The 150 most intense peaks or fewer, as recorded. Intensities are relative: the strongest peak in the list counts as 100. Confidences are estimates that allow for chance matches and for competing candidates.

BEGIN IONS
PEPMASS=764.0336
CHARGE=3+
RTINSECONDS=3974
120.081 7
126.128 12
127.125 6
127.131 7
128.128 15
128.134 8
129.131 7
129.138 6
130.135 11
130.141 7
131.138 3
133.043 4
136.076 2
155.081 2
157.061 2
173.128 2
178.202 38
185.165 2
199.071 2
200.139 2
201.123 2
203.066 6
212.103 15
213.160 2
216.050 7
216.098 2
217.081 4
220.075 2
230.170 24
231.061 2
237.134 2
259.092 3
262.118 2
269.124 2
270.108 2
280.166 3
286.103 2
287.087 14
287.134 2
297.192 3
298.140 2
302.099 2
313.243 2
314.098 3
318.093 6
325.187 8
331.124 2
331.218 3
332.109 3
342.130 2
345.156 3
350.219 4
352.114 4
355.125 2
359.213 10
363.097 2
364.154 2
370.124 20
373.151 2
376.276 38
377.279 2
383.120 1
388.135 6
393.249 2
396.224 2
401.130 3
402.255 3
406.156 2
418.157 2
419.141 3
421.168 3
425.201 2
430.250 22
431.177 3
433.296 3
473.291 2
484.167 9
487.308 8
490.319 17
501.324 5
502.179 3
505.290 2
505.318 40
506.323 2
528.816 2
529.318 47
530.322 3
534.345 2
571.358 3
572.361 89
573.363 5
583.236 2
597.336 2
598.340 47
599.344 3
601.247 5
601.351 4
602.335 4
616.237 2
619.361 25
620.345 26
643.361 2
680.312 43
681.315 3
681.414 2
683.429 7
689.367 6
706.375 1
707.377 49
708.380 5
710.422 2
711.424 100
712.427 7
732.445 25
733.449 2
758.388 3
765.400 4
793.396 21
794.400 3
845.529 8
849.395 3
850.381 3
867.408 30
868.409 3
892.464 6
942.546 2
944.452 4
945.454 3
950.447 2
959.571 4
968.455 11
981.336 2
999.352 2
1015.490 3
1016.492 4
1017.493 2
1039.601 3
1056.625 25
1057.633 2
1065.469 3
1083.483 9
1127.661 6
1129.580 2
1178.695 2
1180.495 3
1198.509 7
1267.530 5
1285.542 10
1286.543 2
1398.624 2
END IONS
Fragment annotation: 126.128 reporter, 127.125 reporter, 127.131 reporter, 128.128 reporter, 128.134 reporter, 129.131 reporter, 129.138 reporter, 130.135 reporter, 130.141 reporter, 131.138 reporter, 133.043 Imm-C(cam), 230.170 cleaved tag, 314.098 internal-DDT-H2O, 318.093 internal-SDD, 331.218 a1, 332.109 internal-DDT, 359.213 b1, 363.097 internal-C[+57.0215]SD, 364.154 internal-VC[+47.9847]I, 376.276 y1, 377.279 y1 isotope, 402.255 a2, 419.141 internal-SDDT, 425.201 y5-H2O 2+, 430.250 b2, 431.177 internal-LSDD, 487.308 y2-H2O, 501.324 a3, 505.318 y2, 506.323 y2 isotope, 529.318 b3, 530.322 b3 isotope, 602.335 y3-H2O, 620.345 y3, 680.312 b4, 681.315 b4 isotope, 689.367 y4-H2O, 707.377 y4, 708.380 y4 isotope, 765.400 a5, 793.396 b5, 794.400 b5 isotope, 849.395 y5-H2O, 850.381 y5-NH3, 867.408 y5, 868.409 y5 isotope, 892.464 b6, 950.447 y6-H2O, 968.455 y6, 1065.469 y7-H2O, 1083.483 y7, 1180.495 y8-H2O, 1198.509 y8, 1267.530 y9-H2O, 1285.542 y9, 1286.543 y9 isotope, 1398.624 y10
Best match: [+229.1629]-EAVC[+47.9847]IVLSDDTC[+57.0215]SDEK[+229.1629]
Certainty: very likely, 90%
Not ruled out: -
Modifications: a TMT 6/10/11-plex tag on the N-terminus, trioxidation on C4, carbamidomethylation on C12 and a TMT 6/10/11-plex tag on K16
Molecular formula: C87[13C]8H158N20[15N]2O38S2
Theoretical neutral mass: 2289.0758 Da
Precursor error: +1.4 ppm
Intensity explained: 47%
Bonds covered: 15 of 15
Organism: Mus musculus
Neutral mass: 2289.079 Da
Order taken from the database: none

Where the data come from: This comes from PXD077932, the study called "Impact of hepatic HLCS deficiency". Organism of origin: Mus musculus. Proteins were proteolysed with trypsin. The mass spectrometer used was Orbitrap Fusion Lumos, with HCD as the fragmentation method.